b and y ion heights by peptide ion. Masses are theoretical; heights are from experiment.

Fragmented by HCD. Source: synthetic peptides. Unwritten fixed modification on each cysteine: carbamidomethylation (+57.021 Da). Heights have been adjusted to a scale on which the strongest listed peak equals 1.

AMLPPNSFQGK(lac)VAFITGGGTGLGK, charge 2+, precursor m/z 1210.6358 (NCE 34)
147.113: 0.153 "y1+"
203.085: 0.247 "b2+"
204.134: 0.206 "y2+"
317.218: 0.124 "y3+"
374.240: 0.249 "y4+"
532.309: 0.122 "y6+"
589.330: 0.109 "y7+"
589.332: 0.109 "y13++"
646.352: 0.412 "y8+"
747.400: 0.505 "y9+"
860.484: 0.251 "y10+"
1007.552: 0.165 "y11+"
1053.055: 1.000 "y21++"
1078.589: 0.340 "y12+"
1177.658: 0.195 "y13+"
1434.795: 0.163 "y15+"
1709.922: 0.081 "y17+"

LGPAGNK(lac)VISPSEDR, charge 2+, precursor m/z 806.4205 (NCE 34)
171.113: 0.048 "b2+"
175.119: 0.545 "y1+"
268.166: 0.127 "b3+"
290.146: 0.184 "y2+"
339.203: 0.086 "b4+"
396.224: 0.054 "b5+"
419.188: 0.026 "y3+"
506.221: 0.035 "y4+"
510.267: 0.057 "b6+"
603.273: 0.521 "y5+"
690.305: 0.915 "y6+"
710.383: 0.065 "b7+"
721.368: 0.181 "y13++"
749.878: 0.072 "y14++"
803.389: 1.000 "y7+"
809.452: 0.083 "b8+"
902.458: 0.751 "y8+"
1102.574: 0.540 "y9+"
1216.617: 0.281 "y10+"
1273.638: 0.593 "y11+"
1344.675: 0.198 "y12+"
1441.728: 0.044 "y13+"

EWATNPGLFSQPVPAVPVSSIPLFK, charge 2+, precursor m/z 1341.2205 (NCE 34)
147.113: 0.043 "y1+"
294.181: 0.307 "y2+"
316.129: 0.074 "b2+"
387.166: 0.042 "b3+"
504.318: 1.000 "y4+"
602.257: 0.064 "b5+"
617.402: 0.041 "y5+"
791.466: 0.099 "y7+"
869.415: 0.067 "b8+"
987.587: 0.611 "y9+"
1016.484: 0.051 "b9+"
1254.746: 0.381 "y12+"
1450.867: 0.343 "y14+"
1813.026: 0.061 "y17+"

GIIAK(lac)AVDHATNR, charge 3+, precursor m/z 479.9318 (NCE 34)
171.113: 0.453 "b2+"
175.119: 0.484 "y1+"
284.197: 0.123 "b3+"
289.162: 0.060 "y2+"
299.656: 0.135 "y5++"
357.170: 0.136 "y6++"
390.210: 0.221 "y3+"
406.704: 0.215 "y7++"
442.223: 0.439 "y8++"
461.247: 0.395 "y4+"
542.281: 0.745 "y9++"
577.799: 0.888 "y10++"
598.306: 0.890 "y5+"
634.341: 0.229 "y11++"
713.333: 0.742 "y6+"
812.401: 0.616 "y7+"
883.438: 1.000 "y8+"
1083.554: 0.187 "y9+"
1154.591: 0.067 "y10+"

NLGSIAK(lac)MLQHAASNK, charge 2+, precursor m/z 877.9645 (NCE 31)
147.113: 0.312 "y1+"
228.134: 1.000 "b2+"
261.156: 0.250 "y2+"
285.156: 0.363 "b3+"
348.188: 0.493 "y3+"
372.188: 0.459 "b4+"
419.225: 0.362 "y4+"
444.236: 0.059 "b8++"
485.272: 0.076 "b5+"
490.262: 0.345 "y5+"
500.256: 0.057 "y9++"
556.309: 0.117 "b6+"
600.314: 0.169 "y10++"
627.321: 0.578 "y6+"
633.337: 0.061 "b11++"
635.832: 0.193 "y11++"
668.856: 0.026 "b12++"
692.374: 0.088 "y12++"
704.374: 0.051 "b13++"
735.890: 0.115 "y13++"
755.379: 0.292 "y7+"
764.401: 0.367 "y14++"
820.943: 0.081 "y15++"
868.464: 0.336 "y8+"
887.466: 0.041 "b8+"
999.504: 0.705 "y9+"
1199.620: 0.439 "y10+"
1265.667: 0.043 "b11+"
1270.657: 0.592 "y11+"
1336.704: 0.085 "b12+"
1383.741: 0.149 "y12+"
1407.741: 0.054 "b13+"
1470.773: 0.057 "y13+"
1494.773: 0.005 "b14+"
1527.795: 0.232 "y14+"

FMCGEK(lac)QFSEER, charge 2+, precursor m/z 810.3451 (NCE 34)
175.119: 0.280 "y1+"
279.116: 0.186 "b2+"
304.162: 0.285 "y2+"
433.204: 0.112 "y3+"
496.168: 0.100 "b4+"
520.236: 0.377 "y4+"
591.275: 0.017 "y9++"
667.305: 0.574 "y5+"
795.363: 0.525 "y6+"
995.479: 0.598 "y7+"
1124.522: 0.217 "y8+"
1181.543: 1.000 "y9+"

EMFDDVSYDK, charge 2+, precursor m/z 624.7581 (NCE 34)
147.113: 0.276 "y1+"
261.090: 0.200 "b2+"
262.140: 0.555 "y2+"
425.203: 0.421 "y3+"
494.717: 0.015 "y8++"
512.235: 1.000 "y4+"
611.304: 0.450 "y5+"
726.330: 0.641 "y6+"
841.357: 0.979 "y7+"
988.426: 0.847 "y8+"
1119.466: 0.053 "y9+"

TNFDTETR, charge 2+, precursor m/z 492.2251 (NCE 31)
175.119: 0.416 "y1+"
216.098: 0.897 "b2+"
253.632: 0.018 "y4++"
276.167: 0.359 "y2+"
363.166: 0.033 "b3+"
384.680: 0.022 "y6++"
405.209: 0.121 "y3+"
441.701: 0.013 "y7++"
478.193: 0.007 "b4+"
506.257: 0.906 "y4+"
621.284: 0.818 "y5+"
768.352: 1.000 "y6+"
882.395: 0.192 "y7+"

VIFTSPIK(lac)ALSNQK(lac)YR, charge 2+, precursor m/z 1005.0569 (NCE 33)
175.119: 0.110 "y1+"
213.160: 0.326 "b2+"
338.182: 0.213 "y2+"
360.228: 0.087 "b3+"
461.276: 0.027 "b4+"
538.298: 0.051 "y3+"
626.338: 0.026 "y9++"
666.357: 0.050 "y4+"
731.407: 0.081 "y11++"
780.400: 0.094 "y5+"
867.432: 0.323 "y6+"
980.516: 0.315 "y7+"
1051.553: 0.547 "y8+"
1251.669: 0.370 "y9+"
1364.753: 0.122 "y10+"
1461.806: 1.000 "y11+"
1548.838: 0.292 "y12+"
1649.886: 0.114 "y13+"
1671.932: 0.026 "b14+"
1796.954: 0.041 "y14+"

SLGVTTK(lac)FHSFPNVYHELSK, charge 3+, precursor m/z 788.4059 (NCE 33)
147.113: 0.264 "y1+"
201.123: 0.783 "b2+"
234.145: 0.196 "y2+"
258.145: 1.000 "b3+"
347.229: 0.178 "y3+"
357.213: 0.074 "b4+"
458.261: 0.108 "b5+"
476.271: 0.245 "y4+"
613.330: 0.338 "y5+"
729.362: 0.161 "y12++"
776.394: 0.281 "y6+"
802.896: 0.067 "y13++"
902.954: 0.159 "y14++"
944.473: 0.068 "b16++"
953.478: 0.262 "y15++"
1004.002: 0.609 "y16++"
1082.047: 0.777 "y18++"
1086.558: 0.611 "y9+"
1233.626: 0.251 "y10+"
1320.658: 0.343 "y11+"
1457.717: 0.304 "y12+"
1604.786: 0.098 "y13+"

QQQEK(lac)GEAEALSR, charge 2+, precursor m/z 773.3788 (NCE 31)
175.119: 0.419 "y1+"
257.124: 0.328 "b2+"
262.151: 0.672 "y2+"
375.235: 0.161 "y3+"
446.272: 0.287 "y4+"
450.707: 0.003 "b7++"
514.226: 0.106 "b4+"
575.315: 0.158 "y5+"
581.291: 0.008 "y10++"
642.807: 0.004 "b11++"
645.320: 0.044 "y11++"
646.352: 0.339 "y6+"
686.323: 0.016 "b12++"
714.342: 0.027 "b5+"
771.363: 0.019 "b6+"
775.394: 0.136 "y7+"
832.416: 1.000 "y8+"
900.406: 0.009 "b7+"
971.443: 0.002 "b8+"
1032.532: 0.371 "y9+"
1100.485: 0.015 "b9+"
1161.575: 0.296 "y10+"
1284.607: 0.005 "b11+"
1289.633: 0.262 "y11+"
1371.639: 0.006 "b12+"

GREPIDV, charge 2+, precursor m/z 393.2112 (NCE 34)
118.086: 0.668 "y1+"
214.130: 0.260 "b2+"
220.616: 0.113 "b4++"
233.113: 0.573 "y2+"
343.172: 0.804 "b3+"
440.225: 0.849 "b4+"
553.309: 0.625 "b5+"
668.336: 1.000 "b6+"

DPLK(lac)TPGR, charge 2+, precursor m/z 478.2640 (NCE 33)
175.119: 0.609 "y1+"
213.087: 0.336 "b2+"
232.140: 0.018 "y2+"
326.171: 0.116 "b3+"
329.193: 0.411 "y3+"
372.224: 0.045 "y6++"
420.751: 0.238 "y7++"
430.241: 0.756 "y4+"
526.287: 0.075 "b4+"
627.335: 0.054 "b5+"
630.357: 1.000 "y5+"
743.441: 0.546 "y6+"
840.494: 0.018 "y7+"

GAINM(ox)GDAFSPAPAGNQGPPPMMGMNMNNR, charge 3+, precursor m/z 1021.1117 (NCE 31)
175.119: 0.377 "y1+"
202.106: 0.024 "y3++"
242.150: 0.114 "b3+"
289.162: 0.178 "y2+"
356.193: 0.051 "b4+"
403.205: 0.302 "y3+"
484.199: 0.021 "y8++"
503.228: 0.143 "b5+"
534.245: 0.102 "y4+"
560.250: 0.046 "b6+"
598.246: 0.098 "y10++"
646.772: 0.425 "y11++"
648.288: 0.615 "y5+"
675.277: 0.028 "b7+"
695.298: 1.000 "y12++"
723.809: 0.134 "y13++"
746.314: 0.135 "b8+"
779.329: 0.125 "y6+"
836.350: 0.581 "y7+"
844.860: 0.050 "y15++"
873.371: 0.073 "y16++"
893.382: 0.270 "b9+"
957.416: 0.406 "y18++"
967.391: 0.692 "y8+"
980.414: 0.284 "b10+"
1077.467: 0.089 "b11+"
1084.976: 0.033 "y21++"
1148.504: 0.156 "b12+"
1195.484: 0.233 "y10+"
1245.557: 0.203 "b13+"
1292.537: 0.276 "y11+"
1316.594: 0.056 "b14+"
1389.589: 0.491 "y12+"
1446.611: 0.047 "y13+"
1615.717: 0.055 "b17+"
1913.824: 0.010 "y18+"